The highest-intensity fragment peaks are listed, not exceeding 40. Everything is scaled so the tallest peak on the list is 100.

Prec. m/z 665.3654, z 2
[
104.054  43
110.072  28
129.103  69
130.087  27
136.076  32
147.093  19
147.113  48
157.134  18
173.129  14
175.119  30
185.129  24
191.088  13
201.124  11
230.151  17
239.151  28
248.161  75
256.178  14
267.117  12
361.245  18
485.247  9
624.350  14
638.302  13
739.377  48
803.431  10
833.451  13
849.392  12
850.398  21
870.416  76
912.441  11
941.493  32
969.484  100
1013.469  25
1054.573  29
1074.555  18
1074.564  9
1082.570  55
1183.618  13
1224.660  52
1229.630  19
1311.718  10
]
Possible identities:
* VRPGVDDMVITK: 99%
Modified residues: none; Formula: C57H100N16O18S; Theoretical neutral mass: 1328.7122 Da; Intensity explained: 65%; Backbone bonds with an ion: 7 of 11; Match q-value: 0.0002; From protein: Cytokinin riboside 5'-monophosphate phosphoribohydrolase (fas4, A0ABY3YXU8); Location: 70-81; Taxon: Streptomyces rimosus; Order taken from the database: V1-R2, P3-D6
Marked peaks: {"147.113": "y1", "248.161": "y2", "361.245": "y3", "1074.555": "y10", "256.178": "b2", "624.350": "b6", "739.377": "b7", "870.416": "b8", "969.484": "b9", "485.247": "b9++", "1082.570": "b10", "1183.618": "b11", "129.103": "y1-H2O", "130.087": "y1-NH3", "230.151": "y2-H2O", "239.151": "b2-NH3", "941.493": "a9", "1054.573": "a10", "104.054": "imm(M)"}

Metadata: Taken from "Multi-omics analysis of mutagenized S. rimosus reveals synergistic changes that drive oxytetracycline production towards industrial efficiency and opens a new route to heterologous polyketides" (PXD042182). The sample was taken from Streptomyces rimosus subsp. rimosus. Sample details: material: cells. enzyme=trypsin. Analysis was carried out on Q Exactive HF. Fragment peaks have been charge-reduced to 1+ wherever their charge could be determined.